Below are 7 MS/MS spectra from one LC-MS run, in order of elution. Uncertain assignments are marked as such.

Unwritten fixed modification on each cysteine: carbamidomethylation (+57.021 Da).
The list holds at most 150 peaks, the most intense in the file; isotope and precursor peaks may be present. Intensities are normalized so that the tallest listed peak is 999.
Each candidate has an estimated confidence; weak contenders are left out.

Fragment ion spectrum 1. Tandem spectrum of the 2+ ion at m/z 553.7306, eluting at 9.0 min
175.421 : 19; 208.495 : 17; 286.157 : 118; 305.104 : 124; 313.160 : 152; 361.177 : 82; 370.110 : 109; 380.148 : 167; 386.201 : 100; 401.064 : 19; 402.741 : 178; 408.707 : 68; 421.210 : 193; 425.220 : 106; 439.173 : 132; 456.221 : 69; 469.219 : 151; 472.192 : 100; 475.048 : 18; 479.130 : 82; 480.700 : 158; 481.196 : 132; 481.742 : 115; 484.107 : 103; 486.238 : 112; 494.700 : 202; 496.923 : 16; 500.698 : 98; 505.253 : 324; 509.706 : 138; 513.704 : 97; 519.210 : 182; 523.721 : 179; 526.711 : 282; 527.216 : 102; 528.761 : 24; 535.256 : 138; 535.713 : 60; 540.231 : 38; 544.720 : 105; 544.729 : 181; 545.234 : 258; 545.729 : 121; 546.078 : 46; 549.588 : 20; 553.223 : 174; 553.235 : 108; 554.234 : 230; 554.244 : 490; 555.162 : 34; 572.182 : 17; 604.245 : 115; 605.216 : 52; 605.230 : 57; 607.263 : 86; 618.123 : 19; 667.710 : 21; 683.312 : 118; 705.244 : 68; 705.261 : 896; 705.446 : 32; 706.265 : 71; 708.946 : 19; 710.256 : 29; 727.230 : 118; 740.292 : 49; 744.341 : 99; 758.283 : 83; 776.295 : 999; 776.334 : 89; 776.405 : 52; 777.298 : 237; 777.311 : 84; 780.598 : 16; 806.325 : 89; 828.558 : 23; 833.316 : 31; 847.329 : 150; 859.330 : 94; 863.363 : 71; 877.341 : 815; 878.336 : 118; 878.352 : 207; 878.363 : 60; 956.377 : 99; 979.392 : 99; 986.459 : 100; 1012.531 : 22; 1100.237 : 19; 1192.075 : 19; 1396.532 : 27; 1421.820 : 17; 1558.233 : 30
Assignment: AGTTATY[+79.9663]EGR
Probability correct: 90%
Protein's organism: Homo sapiens
Measured neutral mass: 1105.447 Da
Marked peaks: 361.177 y3, 439.173 y7++, 480.700 y8-H2O++, 509.706 y9-NH3++, 544.720 precursor-H2O++, 705.261 y5, 706.265 y5 isotope, 758.283 y6-H2O, 776.295 y6, 777.298 y6 isotope, 859.330 y7-H2O, 877.341 y7, 878.352 y7 isotope

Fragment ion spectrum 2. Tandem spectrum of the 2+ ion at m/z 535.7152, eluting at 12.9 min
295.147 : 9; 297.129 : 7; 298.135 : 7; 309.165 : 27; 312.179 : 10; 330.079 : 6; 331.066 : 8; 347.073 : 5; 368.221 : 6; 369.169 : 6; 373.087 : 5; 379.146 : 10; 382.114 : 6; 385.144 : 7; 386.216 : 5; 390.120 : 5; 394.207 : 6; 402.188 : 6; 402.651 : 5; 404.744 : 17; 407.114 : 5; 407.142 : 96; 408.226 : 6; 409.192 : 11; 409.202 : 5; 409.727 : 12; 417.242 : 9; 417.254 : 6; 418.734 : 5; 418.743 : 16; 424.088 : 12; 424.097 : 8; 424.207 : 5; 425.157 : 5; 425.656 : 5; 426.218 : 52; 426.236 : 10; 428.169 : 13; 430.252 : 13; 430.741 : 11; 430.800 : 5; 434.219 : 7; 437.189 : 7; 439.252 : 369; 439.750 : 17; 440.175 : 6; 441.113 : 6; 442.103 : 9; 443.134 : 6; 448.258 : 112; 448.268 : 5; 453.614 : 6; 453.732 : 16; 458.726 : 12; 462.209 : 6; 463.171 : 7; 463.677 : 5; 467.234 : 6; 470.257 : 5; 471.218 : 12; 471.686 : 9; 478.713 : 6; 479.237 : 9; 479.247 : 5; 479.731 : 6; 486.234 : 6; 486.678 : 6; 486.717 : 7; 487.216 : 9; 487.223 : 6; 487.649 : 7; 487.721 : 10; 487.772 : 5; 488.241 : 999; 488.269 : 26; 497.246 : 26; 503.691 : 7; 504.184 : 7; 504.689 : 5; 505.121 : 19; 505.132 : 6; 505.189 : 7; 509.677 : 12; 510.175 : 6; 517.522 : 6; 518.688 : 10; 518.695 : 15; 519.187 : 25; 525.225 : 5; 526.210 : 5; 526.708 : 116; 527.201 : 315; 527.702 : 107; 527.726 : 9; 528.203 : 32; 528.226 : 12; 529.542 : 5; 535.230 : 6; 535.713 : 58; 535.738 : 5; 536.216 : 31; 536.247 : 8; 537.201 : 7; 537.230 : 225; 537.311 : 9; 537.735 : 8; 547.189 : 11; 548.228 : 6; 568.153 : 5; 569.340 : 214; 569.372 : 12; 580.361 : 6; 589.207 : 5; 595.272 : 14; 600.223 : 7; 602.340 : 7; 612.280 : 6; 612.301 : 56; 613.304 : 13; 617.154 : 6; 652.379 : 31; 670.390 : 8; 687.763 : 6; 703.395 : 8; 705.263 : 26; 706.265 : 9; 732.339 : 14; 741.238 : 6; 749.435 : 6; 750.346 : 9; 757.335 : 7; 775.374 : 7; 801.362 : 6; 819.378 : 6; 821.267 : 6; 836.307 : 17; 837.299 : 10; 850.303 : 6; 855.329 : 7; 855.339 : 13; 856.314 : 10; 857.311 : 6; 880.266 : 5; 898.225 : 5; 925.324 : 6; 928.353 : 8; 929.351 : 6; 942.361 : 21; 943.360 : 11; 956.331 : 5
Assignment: QSY[+79.9663]WNHR
Probability correct: 99%
Protein's organism: Homo sapiens
Measured neutral mass: 1069.416 Da
Marked peaks: 295.147 y2-NH3, 298.135 y4-NH3++, 312.179 y2, 409.192 y3-NH3, 426.218 y3, 428.169 y5++, 441.113 b3-H2O, 442.103 b3-NH3, 463.171 y6-NH3++, 463.677 y6-NH3++ isotope, 471.686 y6++, 526.708 precursor-H2O++, 527.201 precursor-NH3++, 527.702 precursor-NH3++ isotope, 528.203 precursor-NH3++ 2nd isotope, 535.713 precursor++, 536.216 precursor++ isotope, 595.272 y4-NH3, 612.301 y4, 613.304 y4 isotope, 741.238 b5-H2O, 855.339 y5, 925.324 y6-NH3, 942.361 y6, 943.360 y6 isotope

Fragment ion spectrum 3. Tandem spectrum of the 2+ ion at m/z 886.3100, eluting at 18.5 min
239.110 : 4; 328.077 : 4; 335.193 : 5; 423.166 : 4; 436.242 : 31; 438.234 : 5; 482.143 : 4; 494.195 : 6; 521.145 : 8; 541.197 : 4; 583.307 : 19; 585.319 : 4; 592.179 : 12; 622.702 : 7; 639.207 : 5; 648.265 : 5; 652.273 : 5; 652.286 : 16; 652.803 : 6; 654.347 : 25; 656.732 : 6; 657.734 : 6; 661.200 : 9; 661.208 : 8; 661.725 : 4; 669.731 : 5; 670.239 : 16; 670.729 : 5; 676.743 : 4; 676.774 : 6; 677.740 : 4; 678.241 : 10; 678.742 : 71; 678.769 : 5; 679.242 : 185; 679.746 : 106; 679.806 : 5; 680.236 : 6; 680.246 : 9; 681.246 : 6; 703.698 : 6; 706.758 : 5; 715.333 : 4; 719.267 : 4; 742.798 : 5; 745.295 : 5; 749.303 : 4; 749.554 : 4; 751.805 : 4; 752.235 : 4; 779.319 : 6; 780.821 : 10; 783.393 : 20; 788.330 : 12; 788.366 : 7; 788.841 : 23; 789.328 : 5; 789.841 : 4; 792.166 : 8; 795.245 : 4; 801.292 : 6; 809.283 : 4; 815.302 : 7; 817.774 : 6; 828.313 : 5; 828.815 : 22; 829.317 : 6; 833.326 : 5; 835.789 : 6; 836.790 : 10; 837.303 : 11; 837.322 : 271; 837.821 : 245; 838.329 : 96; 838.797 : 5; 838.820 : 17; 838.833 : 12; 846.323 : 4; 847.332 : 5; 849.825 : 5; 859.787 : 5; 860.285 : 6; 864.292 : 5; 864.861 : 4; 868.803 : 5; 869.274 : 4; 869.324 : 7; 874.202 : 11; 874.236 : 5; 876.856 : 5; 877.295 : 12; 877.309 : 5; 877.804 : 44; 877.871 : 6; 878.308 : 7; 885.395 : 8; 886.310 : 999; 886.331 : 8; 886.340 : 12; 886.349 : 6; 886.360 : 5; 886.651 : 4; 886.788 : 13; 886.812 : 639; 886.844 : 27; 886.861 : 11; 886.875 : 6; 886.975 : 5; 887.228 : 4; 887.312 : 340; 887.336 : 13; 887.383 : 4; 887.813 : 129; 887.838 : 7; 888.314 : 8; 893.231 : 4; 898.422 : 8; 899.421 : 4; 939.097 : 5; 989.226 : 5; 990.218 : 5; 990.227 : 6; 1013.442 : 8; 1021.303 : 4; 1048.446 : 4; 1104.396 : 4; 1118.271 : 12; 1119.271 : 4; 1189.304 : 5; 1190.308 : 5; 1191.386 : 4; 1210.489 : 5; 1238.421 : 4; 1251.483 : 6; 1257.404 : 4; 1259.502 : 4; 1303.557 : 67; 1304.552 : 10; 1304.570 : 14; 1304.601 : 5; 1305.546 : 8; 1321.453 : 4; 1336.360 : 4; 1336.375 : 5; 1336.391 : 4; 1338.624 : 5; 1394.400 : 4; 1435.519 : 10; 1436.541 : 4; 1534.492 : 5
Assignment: THS[+79.9663]DAS[+79.9663]DDEAFTTSK
Probability correct: 80%
Next best: T[+79.9663]HSDAS[+79.9663]DDEAFTTSK, 20%
Localization is not certain.
Protein's organism: Homo sapiens
Measured neutral mass: 1770.605 Da
Marked peaks under the best match: 239.110 b2, 335.193 y3, 423.166 b4-H3PO4, 436.242 y4, 494.195 b5-H3PO4, 521.145 b4, 583.307 y5, 592.179 b5, 654.347 y6, 661.200 b6-H3PO4, 670.239 b12-H3PO4++, 783.393 y7, 835.789 y14++, 837.322 precursor-H3PO4++, 837.821 precursor-H3PO4++ isotope, 838.329 precursor-H3PO4++ 2nd isotope, 838.833 precursor-H3PO4++ 3rd isotope, 874.202 b7, 877.309 precursor-H2O++, 877.804 precursor-NH3++, 878.308 precursor-NH3++ isotope, 886.310 precursor++, 898.422 y8, 899.421 y8 isotope, 989.226 b8, 990.227 b8 isotope, 1013.442 y9, 1118.271 b9, 1119.271 b9 isotope, 1189.304 b10, 1190.308 b10 isotope, 1238.421 b11-H3PO4, 1251.483 y11, 1336.375 b11, 1435.519 y13-H3PO4

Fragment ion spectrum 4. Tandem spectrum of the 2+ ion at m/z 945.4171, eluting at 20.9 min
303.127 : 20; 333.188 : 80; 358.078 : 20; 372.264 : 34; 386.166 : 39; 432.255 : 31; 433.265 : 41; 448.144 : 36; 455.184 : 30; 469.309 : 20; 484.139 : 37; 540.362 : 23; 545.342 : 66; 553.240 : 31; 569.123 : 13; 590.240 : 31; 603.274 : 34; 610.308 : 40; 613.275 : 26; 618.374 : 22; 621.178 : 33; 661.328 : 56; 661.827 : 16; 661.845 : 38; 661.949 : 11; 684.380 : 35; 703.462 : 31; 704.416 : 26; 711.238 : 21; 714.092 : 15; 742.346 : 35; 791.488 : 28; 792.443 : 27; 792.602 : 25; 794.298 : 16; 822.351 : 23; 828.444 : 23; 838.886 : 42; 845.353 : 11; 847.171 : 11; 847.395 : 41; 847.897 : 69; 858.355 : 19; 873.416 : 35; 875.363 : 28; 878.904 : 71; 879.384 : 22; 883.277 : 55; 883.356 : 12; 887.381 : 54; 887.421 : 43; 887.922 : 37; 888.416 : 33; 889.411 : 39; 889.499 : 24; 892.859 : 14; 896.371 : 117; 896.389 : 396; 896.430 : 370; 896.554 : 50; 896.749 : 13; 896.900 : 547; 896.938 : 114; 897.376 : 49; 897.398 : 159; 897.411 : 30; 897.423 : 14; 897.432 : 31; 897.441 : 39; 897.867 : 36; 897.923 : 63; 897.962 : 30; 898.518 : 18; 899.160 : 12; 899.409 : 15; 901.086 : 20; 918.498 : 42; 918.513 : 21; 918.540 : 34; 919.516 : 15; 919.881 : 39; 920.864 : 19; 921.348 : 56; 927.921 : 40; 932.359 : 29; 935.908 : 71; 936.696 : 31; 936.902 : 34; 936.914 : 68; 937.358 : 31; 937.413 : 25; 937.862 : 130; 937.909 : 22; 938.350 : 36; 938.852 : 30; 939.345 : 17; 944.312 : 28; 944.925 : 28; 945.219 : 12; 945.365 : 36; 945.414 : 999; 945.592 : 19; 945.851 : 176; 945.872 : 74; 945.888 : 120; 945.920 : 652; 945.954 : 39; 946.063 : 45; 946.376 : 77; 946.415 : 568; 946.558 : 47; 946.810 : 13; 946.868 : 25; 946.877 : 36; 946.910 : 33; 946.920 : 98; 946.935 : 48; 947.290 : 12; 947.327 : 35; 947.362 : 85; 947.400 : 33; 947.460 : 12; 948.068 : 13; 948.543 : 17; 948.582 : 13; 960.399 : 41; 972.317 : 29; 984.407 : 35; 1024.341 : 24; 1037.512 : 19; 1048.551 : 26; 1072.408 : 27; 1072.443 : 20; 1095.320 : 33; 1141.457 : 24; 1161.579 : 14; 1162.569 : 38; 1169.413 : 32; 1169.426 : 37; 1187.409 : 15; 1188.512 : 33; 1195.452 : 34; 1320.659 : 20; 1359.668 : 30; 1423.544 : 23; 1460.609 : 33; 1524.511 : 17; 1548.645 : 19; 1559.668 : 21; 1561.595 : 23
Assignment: SSQT[+79.9663]SGTNEQSSAIVSAR
Probability correct: 40%
Next best: S[+79.9663]SQTSGTNEQSSAIVSAR, 20%; SSQTS[+79.9663]GTNEQSSAIVSAR, 15%; SSQTSGT[+79.9663]NEQSSAIVSAR, 10%
Localization is not certain.
Measured neutral mass: 1888.820 Da
Marked peaks under the best match: 303.127 b3, 333.188 y3, 386.166 b4-H3PO4, 432.255 y4, 484.139 b4, 545.342 y5, 711.238 b7-H2O, 896.430 precursor-H3PO4++, 918.498 y9, 945.414 precursor++, 972.317 b9, 1161.579 y11, 1169.413 b11-H2O, 1187.409 b11

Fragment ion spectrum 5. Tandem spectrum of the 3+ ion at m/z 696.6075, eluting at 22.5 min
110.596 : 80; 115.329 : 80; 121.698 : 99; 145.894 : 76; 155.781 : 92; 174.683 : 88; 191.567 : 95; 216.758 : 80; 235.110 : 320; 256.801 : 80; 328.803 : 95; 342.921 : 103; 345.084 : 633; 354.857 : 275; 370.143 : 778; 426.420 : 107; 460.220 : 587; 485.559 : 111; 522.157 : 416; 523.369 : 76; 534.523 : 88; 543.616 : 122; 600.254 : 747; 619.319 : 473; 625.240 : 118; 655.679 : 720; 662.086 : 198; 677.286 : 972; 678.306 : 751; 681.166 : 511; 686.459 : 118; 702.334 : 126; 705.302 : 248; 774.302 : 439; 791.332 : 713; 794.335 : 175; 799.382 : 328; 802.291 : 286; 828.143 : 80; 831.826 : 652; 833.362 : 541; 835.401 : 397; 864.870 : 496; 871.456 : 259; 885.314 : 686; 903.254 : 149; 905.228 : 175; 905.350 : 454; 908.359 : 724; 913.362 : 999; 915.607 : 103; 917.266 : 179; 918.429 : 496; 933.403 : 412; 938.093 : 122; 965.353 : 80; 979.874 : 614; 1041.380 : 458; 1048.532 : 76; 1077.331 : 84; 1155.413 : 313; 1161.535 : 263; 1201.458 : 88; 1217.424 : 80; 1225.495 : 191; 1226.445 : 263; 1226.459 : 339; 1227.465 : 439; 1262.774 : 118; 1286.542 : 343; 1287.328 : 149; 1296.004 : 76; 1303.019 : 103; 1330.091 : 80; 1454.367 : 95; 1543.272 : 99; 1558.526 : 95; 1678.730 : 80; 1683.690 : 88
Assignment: DFYAAHPS[+79.9663]ADAANGSNEDR
Probability correct: 80%
Next best: DFY[+79.9663]AAHPSADAANGSNEDR, 10%
Localization is not certain.
Protein's organism: Homo sapiens
Measured neutral mass: 2086.801 Da
Marked peaks under the best match: 235.110 a2, 522.157 int(PS[+79.9663]ADA), 600.254 b12-H3PO4++, 677.286 y6, 705.302 b6, 774.302 y7-NH3, 791.332 y7, 831.826 y16++, 908.359 b18-H3PO4++, 913.362 y17++, 933.403 y9, 1155.413 b10, 1226.445 b11

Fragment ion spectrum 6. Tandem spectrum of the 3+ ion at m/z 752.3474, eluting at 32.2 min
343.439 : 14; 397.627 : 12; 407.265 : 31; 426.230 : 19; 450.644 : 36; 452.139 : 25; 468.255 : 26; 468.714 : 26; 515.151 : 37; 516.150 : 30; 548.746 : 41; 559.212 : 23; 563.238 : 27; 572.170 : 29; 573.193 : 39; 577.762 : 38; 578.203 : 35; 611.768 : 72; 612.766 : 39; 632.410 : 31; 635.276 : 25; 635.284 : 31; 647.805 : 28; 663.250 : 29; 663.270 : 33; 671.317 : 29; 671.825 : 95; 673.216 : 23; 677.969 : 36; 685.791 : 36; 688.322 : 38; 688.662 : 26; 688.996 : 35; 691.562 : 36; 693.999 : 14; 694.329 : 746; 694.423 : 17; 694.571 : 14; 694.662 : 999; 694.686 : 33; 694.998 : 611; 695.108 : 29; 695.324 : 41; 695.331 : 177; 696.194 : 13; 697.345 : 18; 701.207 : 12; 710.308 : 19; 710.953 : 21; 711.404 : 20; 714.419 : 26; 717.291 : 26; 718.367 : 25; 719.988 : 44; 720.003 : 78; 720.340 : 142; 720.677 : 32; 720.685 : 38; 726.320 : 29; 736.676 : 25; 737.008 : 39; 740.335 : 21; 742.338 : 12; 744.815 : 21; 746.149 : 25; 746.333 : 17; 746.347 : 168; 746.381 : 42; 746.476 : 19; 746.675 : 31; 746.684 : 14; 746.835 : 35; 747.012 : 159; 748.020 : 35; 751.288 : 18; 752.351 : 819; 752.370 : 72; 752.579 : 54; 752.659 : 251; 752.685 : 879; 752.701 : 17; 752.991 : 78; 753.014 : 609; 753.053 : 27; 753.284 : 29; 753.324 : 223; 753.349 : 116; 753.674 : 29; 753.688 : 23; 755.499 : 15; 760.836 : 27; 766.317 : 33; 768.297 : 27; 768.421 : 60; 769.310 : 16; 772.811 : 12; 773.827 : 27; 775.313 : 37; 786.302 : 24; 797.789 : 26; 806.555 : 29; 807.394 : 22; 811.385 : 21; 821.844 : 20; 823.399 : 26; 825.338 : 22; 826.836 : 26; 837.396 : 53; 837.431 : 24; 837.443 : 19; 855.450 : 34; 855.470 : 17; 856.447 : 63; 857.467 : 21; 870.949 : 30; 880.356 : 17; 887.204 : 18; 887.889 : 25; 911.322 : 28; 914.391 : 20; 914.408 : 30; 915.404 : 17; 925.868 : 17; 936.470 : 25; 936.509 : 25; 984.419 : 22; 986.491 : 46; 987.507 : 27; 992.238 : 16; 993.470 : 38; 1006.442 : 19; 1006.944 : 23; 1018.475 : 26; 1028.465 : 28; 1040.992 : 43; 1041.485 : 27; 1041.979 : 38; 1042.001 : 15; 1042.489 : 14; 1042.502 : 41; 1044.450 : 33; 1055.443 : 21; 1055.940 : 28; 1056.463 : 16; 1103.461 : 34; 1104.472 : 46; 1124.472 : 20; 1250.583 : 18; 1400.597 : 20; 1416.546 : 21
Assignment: SSPY[+79.9663]GTLKPEEMSGPGLAEPK
Probability correct: 80%
Next best: SS[+79.9663]PYGTLKPEEMSGPGLAEPK, 10%
Localization is not certain.
Protein's organism: Homo sapiens
Measured neutral mass: 2254.020 Da
Marked peaks under the best match: 426.230 y4-H2O, 515.151 b4, 572.170 b5, 635.276 b11++, 671.317 y13++, 673.216 b6, 711.404 y7, 746.347 precursor-H2O+++, 746.675 precursor-H2O+++ isotope, 768.297 b7-H2O, 768.421 y8, 772.811 b14++, 786.302 b7, 837.443 y9-H2O, 855.450 y9, 870.949 y17++, 914.408 b8, 915.404 b8 isotope, 986.491 y10, 1006.442 b19++, 1006.944 b19++ isotope, 1040.992 y19++, 1041.485 y19++ isotope, 1041.979 y19++ 2nd isotope, 1042.489 y19++ 3rd isotope, 1400.597 b12

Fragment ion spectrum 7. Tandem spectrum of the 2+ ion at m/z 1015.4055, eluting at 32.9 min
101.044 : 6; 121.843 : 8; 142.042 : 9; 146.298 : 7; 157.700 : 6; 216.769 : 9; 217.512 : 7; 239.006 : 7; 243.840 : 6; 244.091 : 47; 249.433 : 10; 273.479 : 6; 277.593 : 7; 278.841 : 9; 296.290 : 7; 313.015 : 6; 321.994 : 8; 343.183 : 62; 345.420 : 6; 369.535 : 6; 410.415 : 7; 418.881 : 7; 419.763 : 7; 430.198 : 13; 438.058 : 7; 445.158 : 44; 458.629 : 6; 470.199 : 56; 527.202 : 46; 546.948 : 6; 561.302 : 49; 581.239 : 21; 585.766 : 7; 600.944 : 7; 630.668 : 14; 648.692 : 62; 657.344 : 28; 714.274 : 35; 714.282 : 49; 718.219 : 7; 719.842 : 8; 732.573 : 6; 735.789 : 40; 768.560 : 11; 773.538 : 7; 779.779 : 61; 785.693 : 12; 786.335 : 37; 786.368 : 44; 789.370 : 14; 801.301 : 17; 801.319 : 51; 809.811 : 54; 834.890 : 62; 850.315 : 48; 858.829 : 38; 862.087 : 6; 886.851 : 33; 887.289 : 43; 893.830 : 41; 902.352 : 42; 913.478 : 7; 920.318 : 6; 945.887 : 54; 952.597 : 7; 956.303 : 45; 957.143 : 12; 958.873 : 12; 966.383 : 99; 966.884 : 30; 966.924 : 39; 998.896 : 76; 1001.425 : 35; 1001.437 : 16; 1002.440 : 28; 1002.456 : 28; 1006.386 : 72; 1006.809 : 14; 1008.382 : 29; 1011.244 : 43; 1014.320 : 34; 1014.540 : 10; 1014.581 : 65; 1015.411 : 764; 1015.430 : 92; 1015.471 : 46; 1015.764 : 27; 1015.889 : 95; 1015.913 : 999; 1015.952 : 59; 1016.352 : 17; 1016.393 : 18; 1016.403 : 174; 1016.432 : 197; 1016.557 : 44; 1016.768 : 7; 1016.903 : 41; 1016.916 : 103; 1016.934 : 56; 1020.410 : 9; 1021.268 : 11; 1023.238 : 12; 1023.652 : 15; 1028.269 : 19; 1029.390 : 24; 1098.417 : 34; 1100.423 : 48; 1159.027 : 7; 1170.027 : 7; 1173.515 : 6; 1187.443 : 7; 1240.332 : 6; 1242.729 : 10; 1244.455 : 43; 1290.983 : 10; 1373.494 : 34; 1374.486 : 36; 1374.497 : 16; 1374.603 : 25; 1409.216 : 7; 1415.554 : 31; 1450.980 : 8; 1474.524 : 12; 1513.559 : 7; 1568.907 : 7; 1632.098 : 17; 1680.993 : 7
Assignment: VQDSNLEY[+79.9663]SLSDEYCK
Probability correct: 90%
Protein's organism: Homo sapiens
Measured neutral mass: 2028.796 Da
Marked peaks: 430.198 b4, 470.199 y3, 527.202 b5-NH3, 581.239 y4-H2O, 714.274 y5, 786.368 b7, 801.301 y6, 1001.425 y8, 1006.386 precursor-H2O++, 1015.411 precursor++, 1029.390 b8, 1098.417 b9-H2O, 1244.455 y9, 1373.494 y10, 1374.486 y10 isotope, 1374.497 y10 isotope

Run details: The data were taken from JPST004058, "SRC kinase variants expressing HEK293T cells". The sample was obtained from Homo sapiens. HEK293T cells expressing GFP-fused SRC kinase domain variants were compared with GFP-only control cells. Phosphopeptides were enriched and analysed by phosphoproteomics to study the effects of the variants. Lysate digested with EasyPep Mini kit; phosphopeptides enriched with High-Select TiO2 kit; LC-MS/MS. Conditions of this sample: strain: HEK293T; material: cell lysate; extract: TiO2 phosphopeptide enrichment. For digestion, trypsin was used.